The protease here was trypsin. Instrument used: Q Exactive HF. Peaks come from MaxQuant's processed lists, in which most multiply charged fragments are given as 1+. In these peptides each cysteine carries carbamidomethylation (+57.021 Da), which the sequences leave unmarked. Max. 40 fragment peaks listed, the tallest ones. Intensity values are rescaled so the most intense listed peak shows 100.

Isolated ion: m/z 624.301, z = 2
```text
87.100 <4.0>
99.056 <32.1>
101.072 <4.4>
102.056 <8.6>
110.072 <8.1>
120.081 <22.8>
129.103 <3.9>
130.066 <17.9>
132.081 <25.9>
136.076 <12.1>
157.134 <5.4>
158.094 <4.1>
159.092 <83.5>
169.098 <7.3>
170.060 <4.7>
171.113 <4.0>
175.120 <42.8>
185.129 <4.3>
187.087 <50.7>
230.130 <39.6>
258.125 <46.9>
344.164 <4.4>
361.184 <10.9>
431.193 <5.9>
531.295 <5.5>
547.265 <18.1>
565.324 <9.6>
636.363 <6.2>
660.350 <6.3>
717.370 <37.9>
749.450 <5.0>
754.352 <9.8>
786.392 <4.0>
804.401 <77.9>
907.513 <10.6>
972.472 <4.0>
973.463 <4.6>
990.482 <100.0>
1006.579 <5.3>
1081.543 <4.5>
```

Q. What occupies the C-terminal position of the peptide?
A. R = arginine.

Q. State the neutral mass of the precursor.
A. Neutral mass = 2 × (m/z − 1.00728) = 1246.587 Da.

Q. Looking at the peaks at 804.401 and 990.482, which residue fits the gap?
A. The residue mass of tryptophan (W) is 186.079, which matches the gap of 186.081.

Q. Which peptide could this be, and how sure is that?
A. AWWSGLWADR (99%)

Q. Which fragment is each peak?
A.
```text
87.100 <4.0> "?"
99.056 <32.1> "?"
101.072 <4.4> "?"
102.056 <8.6> "?"
110.072 <8.1> "?"
120.081 <22.8> "?"
129.103 <3.9> "?"
130.066 <17.9> "?"
132.081 <25.9> "?"
136.076 <12.1> "?"
157.134 <5.4> "?"
158.094 <4.1> "y1-NH3"
159.092 <83.5> "imm W"
169.098 <7.3> "?"
170.060 <4.7> "?"
171.113 <4.0> "int(GL)"
175.120 <42.8> "y1"
185.129 <4.3> "?"
187.087 <50.7> "?"
230.130 <39.6> "a2"
258.125 <46.9> "b2"
344.164 <4.4> "?"
361.184 <10.9> "y3"
431.193 <5.9> "?"
531.295 <5.5> "?"
547.265 <18.1> "y4"
565.324 <9.6> "?"
636.363 <6.2> "?"
660.350 <6.3> "y5"
717.370 <37.9> "y6"
749.450 <5.0> "?"
754.352 <9.8> "?"
786.392 <4.0> "y7-H2O"
804.401 <77.9> "y7"
907.513 <10.6> "?"
972.472 <4.0> "y8-H2O"
973.463 <4.6> "y8-NH3"
990.482 <100.0> "y8"
1006.579 <5.3> "?"
1081.543 <4.5> "?"
```

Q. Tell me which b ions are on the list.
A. b2.

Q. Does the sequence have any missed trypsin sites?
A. No.

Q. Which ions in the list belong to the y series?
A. y1, y3, y4, y5, y6, y7 and y8.

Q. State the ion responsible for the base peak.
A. m/z 990.482 is identified as y8, representing the last 8 residues (WSGLWADR), charge 1+.